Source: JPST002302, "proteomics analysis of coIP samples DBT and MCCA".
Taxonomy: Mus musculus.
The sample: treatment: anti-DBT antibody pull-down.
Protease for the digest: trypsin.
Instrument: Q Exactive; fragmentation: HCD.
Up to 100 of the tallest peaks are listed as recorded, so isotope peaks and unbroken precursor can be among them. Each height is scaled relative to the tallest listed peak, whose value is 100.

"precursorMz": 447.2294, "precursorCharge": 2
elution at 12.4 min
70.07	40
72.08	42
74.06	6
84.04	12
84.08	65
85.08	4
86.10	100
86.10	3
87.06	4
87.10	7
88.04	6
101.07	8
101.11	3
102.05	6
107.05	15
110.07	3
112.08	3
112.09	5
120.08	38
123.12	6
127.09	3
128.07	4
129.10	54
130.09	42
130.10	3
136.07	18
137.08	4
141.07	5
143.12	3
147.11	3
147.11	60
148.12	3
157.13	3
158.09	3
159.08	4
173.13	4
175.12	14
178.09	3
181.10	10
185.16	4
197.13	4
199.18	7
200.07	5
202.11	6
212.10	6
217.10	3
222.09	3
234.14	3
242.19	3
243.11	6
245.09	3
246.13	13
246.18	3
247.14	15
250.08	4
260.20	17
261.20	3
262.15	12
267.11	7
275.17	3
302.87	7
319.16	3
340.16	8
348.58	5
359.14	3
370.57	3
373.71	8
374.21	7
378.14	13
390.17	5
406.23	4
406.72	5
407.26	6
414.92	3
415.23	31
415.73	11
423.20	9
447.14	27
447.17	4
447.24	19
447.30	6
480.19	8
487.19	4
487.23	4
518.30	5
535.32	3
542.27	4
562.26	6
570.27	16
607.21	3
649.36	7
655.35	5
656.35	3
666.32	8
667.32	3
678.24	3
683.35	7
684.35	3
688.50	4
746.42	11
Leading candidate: M(+15.99)PNQFLK (prob. 99%)
PTMs: oxidation on M1 | Chemical formula: C40H64N10O11S | Mass error: -3.8 ppm | Observed mass: 892.444 Da | Order not shown by the fragments: none
Assignments:
| m/z | ion |
|---|---|
| 86.10 | L/I immonium |
| 84.08 | K-NH3 immonium |
| 147.11 | y1 |
| 129.10 | y1-H2O |
| 130.09 | y1-NH3 |
| 70.07 | P immonium |
| 120.08 | F immonium |
| 415.23 | prec-CH4SO^2 |
| 260.20 | y2 |
| 570.27 | b5-CH4SO |
| 84.04 | Q-NH3 immonium |
| 415.73 | prec-CH4SO^2 13C |
| 746.42 | y6 |
| 181.10 | b2-CH4SO |
| 423.20 | b4-CH4SO |
| 373.71 | y6^2 |
| 340.16 | PNQ internal |
| 101.07 | Q immonium |
| 649.36 | y5 |
| 374.21 | y6^2 13C |
| 683.35 | b6-CH4SO |
| 87.10 | L/I immonium 13C |
| 407.26 | y3 |
| 390.17 | NQF internal |
| 518.30 | y4-NH3 |
| 87.06 | N immonium |
| 487.23 | PNQF internal |
| 487.19 | b4 |
| 85.08 | K-NH3 immonium 13C |
| 130.10 | y1-H2O 13C |
| 101.11 | K immonium |
| 217.10 | a2 |
| 261.20 | y2 13C |
| 245.09 | b2 |
| 148.12 | y1 13C |
| 242.19 | y2-H2O |
| 535.32 | y4 |
| 684.35 | b6-CH4SO 13C |
| 359.14 | b3 |